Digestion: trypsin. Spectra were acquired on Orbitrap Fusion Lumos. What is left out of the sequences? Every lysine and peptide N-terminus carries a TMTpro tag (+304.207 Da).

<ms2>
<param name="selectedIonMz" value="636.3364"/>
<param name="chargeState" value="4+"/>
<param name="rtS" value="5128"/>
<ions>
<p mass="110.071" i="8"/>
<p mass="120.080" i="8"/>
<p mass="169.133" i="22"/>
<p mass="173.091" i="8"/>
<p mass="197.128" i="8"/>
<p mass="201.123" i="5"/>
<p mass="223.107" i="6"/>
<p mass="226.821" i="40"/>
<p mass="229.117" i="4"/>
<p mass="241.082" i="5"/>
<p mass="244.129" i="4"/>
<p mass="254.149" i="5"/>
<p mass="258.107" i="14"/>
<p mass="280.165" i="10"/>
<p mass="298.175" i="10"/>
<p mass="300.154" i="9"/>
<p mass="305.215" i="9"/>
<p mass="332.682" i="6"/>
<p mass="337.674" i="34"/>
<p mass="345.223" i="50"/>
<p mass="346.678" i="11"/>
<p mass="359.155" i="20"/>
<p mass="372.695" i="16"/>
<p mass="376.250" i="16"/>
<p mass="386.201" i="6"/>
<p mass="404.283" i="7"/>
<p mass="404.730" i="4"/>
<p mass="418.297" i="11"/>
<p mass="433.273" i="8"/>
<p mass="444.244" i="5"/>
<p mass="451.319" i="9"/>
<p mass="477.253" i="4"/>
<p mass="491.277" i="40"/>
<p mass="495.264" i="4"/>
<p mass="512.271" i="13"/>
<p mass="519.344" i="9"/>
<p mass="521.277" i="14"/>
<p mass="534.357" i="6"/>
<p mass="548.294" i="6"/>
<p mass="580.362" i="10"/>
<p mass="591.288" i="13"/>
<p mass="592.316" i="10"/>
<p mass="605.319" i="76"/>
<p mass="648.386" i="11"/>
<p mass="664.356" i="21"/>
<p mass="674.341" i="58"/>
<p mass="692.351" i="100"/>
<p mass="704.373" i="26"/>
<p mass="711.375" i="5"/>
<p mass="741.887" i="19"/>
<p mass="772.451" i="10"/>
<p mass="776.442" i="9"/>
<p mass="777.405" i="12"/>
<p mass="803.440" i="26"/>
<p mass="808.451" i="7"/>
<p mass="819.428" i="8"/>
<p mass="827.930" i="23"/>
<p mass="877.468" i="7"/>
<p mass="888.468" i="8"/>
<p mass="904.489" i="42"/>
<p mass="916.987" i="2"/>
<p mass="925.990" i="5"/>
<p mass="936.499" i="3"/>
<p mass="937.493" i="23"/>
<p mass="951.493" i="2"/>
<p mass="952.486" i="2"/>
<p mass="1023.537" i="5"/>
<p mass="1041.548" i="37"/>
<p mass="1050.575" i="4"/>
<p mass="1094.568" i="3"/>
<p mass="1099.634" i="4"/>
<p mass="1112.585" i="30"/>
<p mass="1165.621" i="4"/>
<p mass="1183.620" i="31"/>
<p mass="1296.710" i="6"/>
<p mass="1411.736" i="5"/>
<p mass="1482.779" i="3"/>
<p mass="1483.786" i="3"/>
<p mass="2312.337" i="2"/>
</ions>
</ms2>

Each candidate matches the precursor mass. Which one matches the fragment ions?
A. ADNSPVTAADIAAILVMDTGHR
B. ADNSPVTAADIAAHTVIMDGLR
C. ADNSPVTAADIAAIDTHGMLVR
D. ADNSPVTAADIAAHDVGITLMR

ADNSPVTAADIAAHTVIMDGLR, candidate B. How many b and y ions match? 18 for A, 23 for B, 18 for C and 19 for D.

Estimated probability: 99%
Interpreted peaks: 345.223 (y3 +GLR) | 591.288 (y5 +MD) | 704.373 (y6 +I) | 803.440 (y7 +V) | 904.489 (y8 +T) | 1041.548 (y9 +H) | 521.277 (y9^2) | 1112.585 (y10 +A) | 1183.620 (y11 +A) | 592.316 (y11^2) | 1296.710 (y12 +I) | 1411.736 (y13 +D) | 1482.779 (y14 +A) | 741.887 (y14^2) | 777.405 (y15^2 +A) | 827.930 (y16^2 +T) | 877.468 (y17^2 +V) | 925.990 (y18^2 +P) | 376.250 (b1 +A) | 491.277 (b2 +D) | 605.319 (b3 +N) | 692.351 (b4 +S) | 888.468 (b6 +PV) | 1023.537 (y9-H2O) | 512.271 (y9-H2O^2) | 1094.568 (y10-H2O) | 1165.621 (y11-H2O) | 916.987 (y18-H2O^2) | 674.341 (b4-H2O) | 664.356 (a4) | 169.133 (int PV-CO) | 173.091 (int TA) | 197.128 (int PV) | 201.123 (int VT) | 229.117 (int DI) | 244.129 (int TAA) | 258.107 (int AAD) | 280.165 (int PVT-H2O) | 298.175 (int PVT) | 300.154 (int ADI) | 359.155 (int TAAD) | 110.071 (imm H) | 305.215 (cleaved tag) | 1483.786 (y14 iso1)